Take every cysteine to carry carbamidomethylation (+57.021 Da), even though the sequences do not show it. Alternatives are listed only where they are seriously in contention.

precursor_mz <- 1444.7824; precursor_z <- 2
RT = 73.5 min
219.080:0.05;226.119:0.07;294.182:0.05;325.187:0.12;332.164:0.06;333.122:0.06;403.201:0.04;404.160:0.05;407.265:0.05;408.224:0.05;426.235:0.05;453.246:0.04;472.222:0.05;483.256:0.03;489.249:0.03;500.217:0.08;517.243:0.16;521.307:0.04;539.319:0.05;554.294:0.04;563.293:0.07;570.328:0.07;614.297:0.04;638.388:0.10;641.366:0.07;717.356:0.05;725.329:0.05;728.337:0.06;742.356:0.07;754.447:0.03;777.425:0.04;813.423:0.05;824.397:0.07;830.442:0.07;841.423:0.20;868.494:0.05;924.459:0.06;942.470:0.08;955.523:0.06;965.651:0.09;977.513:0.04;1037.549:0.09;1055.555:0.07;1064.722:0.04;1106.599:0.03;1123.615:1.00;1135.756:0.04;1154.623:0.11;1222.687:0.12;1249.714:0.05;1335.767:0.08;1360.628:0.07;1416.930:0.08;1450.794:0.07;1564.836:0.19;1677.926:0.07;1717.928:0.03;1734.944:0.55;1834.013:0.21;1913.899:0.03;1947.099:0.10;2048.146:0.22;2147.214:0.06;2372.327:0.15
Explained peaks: 294.182 [y2], 407.265 [y3], 570.328 [y4], 641.366 [y5], 754.447 [y6], 868.494 [y7], 955.523 [y8], 1123.615 [y10], 1222.687 [y11], 1335.767 [y12], 1450.794 [y13], 1564.836 [y14], 1677.926 [y15], 1734.944 [y16], 1834.013 [y17], 1947.099 [y18], 2048.146 [y19], 2147.214 [y20], 2372.327 [y22], 332.164 [b3], 403.201 [b4], 517.243 [b5], 614.297 [b6], 742.356 [b7], 841.423 [b8], 942.470 [b9], 1055.555 [b10], 1154.623 [b11], 1717.928 [y16-NH3], 453.246 [b5-CH4SO], 500.217 [b5-NH3], 725.329 [b7-NH3], 777.425 [b8-CH4SO], 824.397 [b8-NH3], 924.459 [b9-H2O], 1037.549 [b10-H2O], 489.249 [a5], 219.080 [int. AM[Oxidation]], 226.119 [int. PQ], 325.187 [int. PQV], 333.122 [int. M[Oxidation]AN], 404.160 [int. AM[Oxidation]AN], 426.235 [int. PQVT], 483.256 [int. PASNL], 539.319 [int. PQVTL], 554.294 [int. PASNLA], 638.388 [int. PQVTLV]
What it could be:
1. IAM[Oxidation]ANPQVTLVGINDLVPASNLAYLFK, probability 99%
PTMs: oxidation on M3
Molecular formula: C132H214N32O38S
Calculated monoisotopic mass: 2887.5518 Da
Share of listed intensity explained: 85%
Bond coverage: 22 of 26
Protein's organism: Synechocystis sp.

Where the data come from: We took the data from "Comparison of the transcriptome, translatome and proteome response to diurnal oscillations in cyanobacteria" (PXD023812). Taxon: Synechocystis sp. PCC 6803 substr. GT-I. The sample: strain: PCC 6803 substrain GT-I; material: cells; medium: BG-11; setting: turbidostat photobioreactor, artificial day-night light regime, 7% CO2. The digestion used trypsin. Note that the data were acquired on Q Exactive HF with HCD fragmentation.